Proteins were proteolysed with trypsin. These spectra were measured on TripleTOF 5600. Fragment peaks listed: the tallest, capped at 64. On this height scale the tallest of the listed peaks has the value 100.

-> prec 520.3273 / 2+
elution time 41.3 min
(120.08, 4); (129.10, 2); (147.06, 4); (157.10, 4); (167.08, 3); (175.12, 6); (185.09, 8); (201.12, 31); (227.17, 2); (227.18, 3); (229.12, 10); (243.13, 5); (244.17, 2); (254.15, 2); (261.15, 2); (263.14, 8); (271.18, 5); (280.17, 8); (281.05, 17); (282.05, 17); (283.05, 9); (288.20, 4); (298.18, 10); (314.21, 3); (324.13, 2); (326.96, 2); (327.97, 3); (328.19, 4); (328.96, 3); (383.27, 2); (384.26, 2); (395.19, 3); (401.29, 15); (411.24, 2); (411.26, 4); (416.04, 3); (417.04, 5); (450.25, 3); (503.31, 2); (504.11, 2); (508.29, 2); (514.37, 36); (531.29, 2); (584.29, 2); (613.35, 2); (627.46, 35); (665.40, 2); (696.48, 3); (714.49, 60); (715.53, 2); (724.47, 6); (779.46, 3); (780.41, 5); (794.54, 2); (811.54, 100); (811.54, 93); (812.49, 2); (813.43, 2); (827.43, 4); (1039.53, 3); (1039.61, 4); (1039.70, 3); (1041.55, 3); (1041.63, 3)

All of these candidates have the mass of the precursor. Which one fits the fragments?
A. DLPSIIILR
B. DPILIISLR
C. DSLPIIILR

Choice A (DLPSIIILR).

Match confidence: 99%
Fragment annotation:
  157.10 internal PS-CO
  167.08 internal PS-H2O
  175.12 y1
  185.09 internal PS
  201.12 a2
  229.12 b2
  271.18 y2-NH3
  288.20 y2
  298.18 a3
  314.21 internal SII
  384.26 y3-NH3
  395.19 b4-H2O
  401.29 y3
  411.26 internal LPSI
  514.37 y4
  627.46 y5
  696.48 y6-H2O
  714.49 y6
  811.54 y7